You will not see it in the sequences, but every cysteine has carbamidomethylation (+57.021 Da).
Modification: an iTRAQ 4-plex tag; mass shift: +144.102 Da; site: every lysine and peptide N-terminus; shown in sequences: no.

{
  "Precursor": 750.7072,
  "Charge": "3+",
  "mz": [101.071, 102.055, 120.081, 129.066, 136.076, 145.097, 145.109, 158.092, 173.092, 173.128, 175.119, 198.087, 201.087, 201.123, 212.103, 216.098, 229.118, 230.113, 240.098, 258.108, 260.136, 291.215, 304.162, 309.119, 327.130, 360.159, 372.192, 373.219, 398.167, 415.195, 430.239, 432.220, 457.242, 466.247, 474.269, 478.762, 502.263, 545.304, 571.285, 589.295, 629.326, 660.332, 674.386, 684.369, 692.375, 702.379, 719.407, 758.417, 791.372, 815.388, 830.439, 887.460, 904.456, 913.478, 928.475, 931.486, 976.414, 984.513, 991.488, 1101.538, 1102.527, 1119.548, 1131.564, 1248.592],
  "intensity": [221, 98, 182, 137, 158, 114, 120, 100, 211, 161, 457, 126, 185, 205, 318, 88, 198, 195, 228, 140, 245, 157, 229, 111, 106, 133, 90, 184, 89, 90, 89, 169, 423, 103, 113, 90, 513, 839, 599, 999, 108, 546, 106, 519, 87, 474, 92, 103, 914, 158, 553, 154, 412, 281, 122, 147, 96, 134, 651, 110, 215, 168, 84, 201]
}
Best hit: DLESLQTAEQSLMDLQER
Certainty: 0.99
Alternatives: none
Modified residues: only the fixed ones
Molecular formula: C90[13C]3H156N25[15N]O36S
Calculated mass: 2249.0967 Da
Error: +1.4 ppm
Intensity explained: 83%
Taxon: Mus musculus
Neutral mass: 2249.100 Da
Ion assignments: 175.119 = y1, 304.162 = y2, 432.220 = y3, 545.304 = y4, 660.332 = y5, 791.372 = y6, 904.456 = y7, 991.488 = y8, 1119.548 = y9, 1248.592 = y10, 260.136 = b1, 373.219 = b2, 502.263 = b3, 589.295 = b4, 702.379 = b5, 830.439 = b6, 931.486 = b7, 1131.564 = b9, 158.092 = y1-NH3, 415.195 = y3-NH3, 1101.538 = y9-H2O, 1102.527 = y9-NH3, 571.285 = b4-H2O, 684.369 = b5-H2O, 913.478 = b7-H2O, 984.513 = b8-H2O, 474.269 = a3, 674.386 = a5, 145.097 = TA-CO internal, 173.092 = TA internal, 173.128 = SL-CO internal, 198.087 = QS-H2O internal, 201.087 = AE internal, 201.123 = SL internal, 212.103 = QT-H2O internal, 216.098 = QS internal, 229.118 = DL internal, 230.113 = QT internal, 240.098 = EQ-H2O internal, 258.108 = EQ internal, 360.159 = LMD internal, 101.071 = immonium Q, 102.055 = immonium E, 145.109 = intact tag

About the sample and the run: The biological source of the sample is Mus musculus. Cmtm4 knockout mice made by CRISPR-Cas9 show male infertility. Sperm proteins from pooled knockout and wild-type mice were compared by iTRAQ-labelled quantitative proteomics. The sample: material: sperm; itraq mix: Cmtm4 knockout and wild type. Digestion: trypsin. MS/MS acquired on Q Exactive.